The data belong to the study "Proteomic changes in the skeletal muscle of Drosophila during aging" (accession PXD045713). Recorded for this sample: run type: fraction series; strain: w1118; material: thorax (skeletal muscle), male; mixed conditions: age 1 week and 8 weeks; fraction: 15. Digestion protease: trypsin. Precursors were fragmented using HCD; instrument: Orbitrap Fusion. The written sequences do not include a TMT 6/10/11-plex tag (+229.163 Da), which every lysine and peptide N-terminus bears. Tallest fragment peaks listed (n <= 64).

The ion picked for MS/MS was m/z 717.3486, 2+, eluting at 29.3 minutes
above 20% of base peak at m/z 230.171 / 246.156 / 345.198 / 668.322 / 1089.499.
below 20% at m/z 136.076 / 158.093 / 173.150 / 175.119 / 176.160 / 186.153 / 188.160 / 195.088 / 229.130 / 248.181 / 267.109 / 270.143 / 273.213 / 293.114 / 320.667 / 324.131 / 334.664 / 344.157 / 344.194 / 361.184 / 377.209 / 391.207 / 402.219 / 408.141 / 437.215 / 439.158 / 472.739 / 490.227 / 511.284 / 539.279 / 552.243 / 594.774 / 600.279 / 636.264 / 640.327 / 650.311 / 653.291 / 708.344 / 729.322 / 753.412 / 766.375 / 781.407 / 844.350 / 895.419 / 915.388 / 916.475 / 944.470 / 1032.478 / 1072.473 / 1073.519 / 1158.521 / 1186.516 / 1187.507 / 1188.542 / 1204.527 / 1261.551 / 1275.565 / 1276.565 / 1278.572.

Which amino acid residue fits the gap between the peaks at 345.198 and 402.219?
The interval measures 57.021 and matches glycine (G), residue mass 57.021.

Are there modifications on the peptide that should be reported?
Modifications to report: none.

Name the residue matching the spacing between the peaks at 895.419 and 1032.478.
For a gap of 137.059, the match is histidine (H), with residue mass 137.059.

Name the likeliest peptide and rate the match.
DGHEIYEDAR
Probability correct: 0.99
Other contenders: none close

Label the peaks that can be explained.
136.076 imm(Y), 158.093 y1-NH3, 175.119 y1, 195.088 internal GH, 229.130 y2-NH3, 230.171 tag ion, 246.156 y2, 267.109 internal HE, 293.114 internal YE, 324.131 internal GHE, 344.157 y3-NH3, 345.198 b1, 361.184 y3, 391.207 b5++, 402.219 b2, 408.141 internal YED, 437.215 internal GHEI, 472.739 b6++, 490.227 y4, 511.284 a3, 539.279 b3, 594.774 b8++, 636.264 y5-NH3, 640.327 a4, 650.311 b4-H2O, 653.291 y5, 668.322 b4, 708.344 parent-H2O++, 753.412 a5, 766.375 y6, 781.407 b5, 895.419 y7, 916.475 a6, 944.470 b6, 1032.478 y8, 1072.473 y9-NH3, 1073.519 b7, 1089.499 y9, 1188.542 b8

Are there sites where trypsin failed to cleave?
None.